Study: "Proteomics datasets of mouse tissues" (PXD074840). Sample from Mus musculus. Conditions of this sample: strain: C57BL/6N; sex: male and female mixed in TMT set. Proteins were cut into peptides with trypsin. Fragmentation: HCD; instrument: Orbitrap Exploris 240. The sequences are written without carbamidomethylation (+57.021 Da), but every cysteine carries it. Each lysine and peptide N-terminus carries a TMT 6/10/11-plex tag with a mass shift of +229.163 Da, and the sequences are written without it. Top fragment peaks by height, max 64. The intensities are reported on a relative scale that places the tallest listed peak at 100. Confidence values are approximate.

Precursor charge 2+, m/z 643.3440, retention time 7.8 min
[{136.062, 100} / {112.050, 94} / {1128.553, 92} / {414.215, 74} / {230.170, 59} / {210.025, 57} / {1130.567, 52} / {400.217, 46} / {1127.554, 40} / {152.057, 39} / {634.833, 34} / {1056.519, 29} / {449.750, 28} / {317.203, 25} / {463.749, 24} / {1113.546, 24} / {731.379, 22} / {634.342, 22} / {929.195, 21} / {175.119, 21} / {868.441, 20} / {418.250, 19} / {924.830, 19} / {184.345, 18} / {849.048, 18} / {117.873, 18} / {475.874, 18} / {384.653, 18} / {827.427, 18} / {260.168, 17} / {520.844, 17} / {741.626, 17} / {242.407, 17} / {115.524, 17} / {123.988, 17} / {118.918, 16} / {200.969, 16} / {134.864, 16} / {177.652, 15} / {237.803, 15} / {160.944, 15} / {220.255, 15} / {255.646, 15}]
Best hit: STHSGQVQGR
Match probability: 98%
Mods: only the fixed ones; Molecular formula: C49[13C]4H89N18[15N]O18; Precursor mass error: -0.2 ppm; Matched intensity: 26%; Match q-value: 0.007; Source protein: Carboxylic ester hydrolase (Ces2g, E9PV38); Organism: Mus musculus; Measured neutral mass: 1284.673 Da; Stretches of unproven order: S4-Q6, Q8-G9
Peak annotations: 414.215 is b6++; 230.170 is cleaved tag; 634.833 is precursor-NH3++; 317.203 is b1; 463.749 is b7++; 731.379 is y7; 634.342 is precursor-H2O++; 175.119 is y1; 868.441 is y8; 418.250 is b2; 827.427 is b6